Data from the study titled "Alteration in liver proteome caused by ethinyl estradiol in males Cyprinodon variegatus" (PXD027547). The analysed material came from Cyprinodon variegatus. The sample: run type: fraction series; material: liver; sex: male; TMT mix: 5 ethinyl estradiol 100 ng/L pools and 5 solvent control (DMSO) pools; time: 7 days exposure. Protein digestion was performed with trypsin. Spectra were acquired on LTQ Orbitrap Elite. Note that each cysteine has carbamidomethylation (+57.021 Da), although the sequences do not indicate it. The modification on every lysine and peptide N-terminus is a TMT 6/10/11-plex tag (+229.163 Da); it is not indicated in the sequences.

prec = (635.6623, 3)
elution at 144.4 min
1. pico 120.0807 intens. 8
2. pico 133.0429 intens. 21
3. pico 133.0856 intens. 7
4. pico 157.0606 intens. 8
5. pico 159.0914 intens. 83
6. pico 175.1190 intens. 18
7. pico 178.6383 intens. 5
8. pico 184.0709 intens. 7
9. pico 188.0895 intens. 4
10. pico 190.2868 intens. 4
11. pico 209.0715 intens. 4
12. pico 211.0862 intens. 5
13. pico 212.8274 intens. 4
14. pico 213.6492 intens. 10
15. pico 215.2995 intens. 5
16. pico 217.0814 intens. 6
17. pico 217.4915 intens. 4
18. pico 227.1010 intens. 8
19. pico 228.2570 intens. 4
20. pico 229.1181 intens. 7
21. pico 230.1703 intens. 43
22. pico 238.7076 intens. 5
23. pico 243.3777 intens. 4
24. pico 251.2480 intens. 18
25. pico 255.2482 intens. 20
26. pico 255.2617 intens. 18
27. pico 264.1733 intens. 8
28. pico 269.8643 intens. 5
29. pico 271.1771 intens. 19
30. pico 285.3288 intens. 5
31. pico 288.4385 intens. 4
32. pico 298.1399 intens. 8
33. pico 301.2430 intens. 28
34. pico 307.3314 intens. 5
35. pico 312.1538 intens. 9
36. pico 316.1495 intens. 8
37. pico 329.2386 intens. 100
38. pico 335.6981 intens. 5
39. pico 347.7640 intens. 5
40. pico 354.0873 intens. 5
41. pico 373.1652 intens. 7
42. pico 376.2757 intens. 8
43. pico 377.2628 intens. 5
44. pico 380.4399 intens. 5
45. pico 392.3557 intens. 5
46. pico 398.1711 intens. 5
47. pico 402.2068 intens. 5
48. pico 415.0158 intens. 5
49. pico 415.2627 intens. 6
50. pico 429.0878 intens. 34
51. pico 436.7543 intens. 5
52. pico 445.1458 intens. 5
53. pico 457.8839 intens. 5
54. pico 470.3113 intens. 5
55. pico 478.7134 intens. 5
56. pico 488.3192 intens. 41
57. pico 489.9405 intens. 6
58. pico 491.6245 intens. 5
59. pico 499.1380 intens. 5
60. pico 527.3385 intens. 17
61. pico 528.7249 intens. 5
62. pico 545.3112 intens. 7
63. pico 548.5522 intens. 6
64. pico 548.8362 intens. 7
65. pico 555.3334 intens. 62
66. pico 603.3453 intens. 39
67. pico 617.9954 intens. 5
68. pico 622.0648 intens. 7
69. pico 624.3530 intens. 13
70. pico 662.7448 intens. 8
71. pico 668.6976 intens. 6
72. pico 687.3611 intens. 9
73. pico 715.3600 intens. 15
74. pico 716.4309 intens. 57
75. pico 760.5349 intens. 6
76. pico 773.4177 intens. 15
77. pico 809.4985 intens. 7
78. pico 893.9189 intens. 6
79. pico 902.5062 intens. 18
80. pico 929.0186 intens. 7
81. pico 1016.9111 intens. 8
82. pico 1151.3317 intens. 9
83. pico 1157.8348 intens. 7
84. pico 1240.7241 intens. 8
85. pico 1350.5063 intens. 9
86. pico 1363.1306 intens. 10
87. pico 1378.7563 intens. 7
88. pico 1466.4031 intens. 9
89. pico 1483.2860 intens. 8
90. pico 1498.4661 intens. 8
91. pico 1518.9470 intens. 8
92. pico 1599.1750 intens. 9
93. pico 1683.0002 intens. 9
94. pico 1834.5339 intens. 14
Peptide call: VPECNSSWLDTVIR
How sure: 99%
Competing matches: -
PTMs: only the fixed ones
Molecular formula: C80[13C]4H134N21[15N]O26S
Calculated mass: 1903.9665 Da
Precursor mass error: -0.7 ppm
Share of listed intensity explained: 52%
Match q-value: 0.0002
Source protein: Acetyltransferase component of pyruvate dehydrogenase complex (A0A3Q2CYJ8)
Residues: 477-490
Order not fixed by the main ion series: P2-E3, N5-S7, T11-I13
Peak assignments:
| m/z | ion |
|---|---|
| 329.2386 | b1 |
| 159.0914 | W immonium |
| 555.3334 | b3 |
| 716.4309 | y6 |
| 230.1703 | cleaved tag |
| 488.3192 | y4 |
| 603.3453 | y5 |
| 301.2430 | a1 |
| 133.0429 | C(cam) immonium |
| 271.1771 | y2-NH3 |
| 902.5062 | y7 |
| 175.1190 | y1 |
| 527.3385 | a3 |
| 715.3600 | b4 |
| 316.1495 | int DTV |
| 298.1399 | int DTV-H2O |
| 227.1010 | int PE |
| 229.1181 | int LD |
| 217.0814 | int DT |
| 470.3113 | y4-H2O |